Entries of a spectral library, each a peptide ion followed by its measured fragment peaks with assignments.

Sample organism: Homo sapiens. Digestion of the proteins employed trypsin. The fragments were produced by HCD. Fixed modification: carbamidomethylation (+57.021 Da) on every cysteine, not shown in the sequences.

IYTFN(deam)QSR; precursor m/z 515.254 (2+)
110.072  27
120.081  20 imm(F)
122.072  9
129.103  16
130.086  7
136.076  100 imm(Y)
147.113  7
150.067  7
158.093  8 y1-NH3+
167.093  49
173.129  7
175.119  35 y1+
185.165  6
200.140  6
221.127  7
221.922  6
228.135  6
249.160  56 a2+
262.151  7 y2+
266.161  23
271.176  6
277.156  14 b2+
294.156  11
390.211  30 y3+
491.787  5
498.307  8
505.237  17 y4+
558.336  5
635.374  6
652.305  23 y5+
709.330  6
733.436  9
734.440  32
735.461  8
753.354  89 y6+
763.337  11
833.509  14
898.404  12 y7-H2O+
916.415  32 y7+
917.399  12
Estimated confidence: fairly confident, 95%